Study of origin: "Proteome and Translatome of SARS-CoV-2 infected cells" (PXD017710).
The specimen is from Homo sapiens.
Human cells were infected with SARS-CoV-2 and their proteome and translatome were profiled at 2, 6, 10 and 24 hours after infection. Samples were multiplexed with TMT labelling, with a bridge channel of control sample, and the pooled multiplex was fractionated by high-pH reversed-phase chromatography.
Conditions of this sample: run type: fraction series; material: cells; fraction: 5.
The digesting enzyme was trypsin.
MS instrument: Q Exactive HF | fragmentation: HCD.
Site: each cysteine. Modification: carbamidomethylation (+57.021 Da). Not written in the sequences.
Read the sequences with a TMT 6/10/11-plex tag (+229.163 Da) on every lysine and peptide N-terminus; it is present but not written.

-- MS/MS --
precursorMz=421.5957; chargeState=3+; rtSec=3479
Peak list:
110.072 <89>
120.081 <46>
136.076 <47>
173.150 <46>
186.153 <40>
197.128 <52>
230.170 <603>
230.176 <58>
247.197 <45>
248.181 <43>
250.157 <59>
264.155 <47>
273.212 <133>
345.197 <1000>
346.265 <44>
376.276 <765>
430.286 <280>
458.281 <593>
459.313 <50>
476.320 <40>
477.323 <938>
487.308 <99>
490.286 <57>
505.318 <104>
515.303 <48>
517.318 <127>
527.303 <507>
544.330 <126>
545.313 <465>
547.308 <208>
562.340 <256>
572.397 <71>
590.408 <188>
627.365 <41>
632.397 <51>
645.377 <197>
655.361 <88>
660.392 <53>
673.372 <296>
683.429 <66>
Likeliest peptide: DLSQLTK
Posterior probability: 85%
Lower-ranked matches: DISQLTK (confidence 10%)
These differ only by I and L, which have the same mass.
PTMs: only the fixed ones; Formula: C50[13C]8H101N11[15N]2O17; Intensity explained: 76%; Backbone bonds with an ion: 6 of 6; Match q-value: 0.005; Residues whose order the peaks leave open: none
Annotation for the first candidate: tag ion = 230.170 | b1 = 345.197 | y1 = 376.276 | a2 = 430.286 | b2 = 458.281 | y2-H2O = 459.313 | y2 = 477.323 | a3 = 517.318 | b3-H2O = 527.303 | b3 = 545.313 | y3-H2O = 572.397 | y3 = 590.408 | a4 = 645.377 | b4-H2O = 655.361 | b4 = 673.372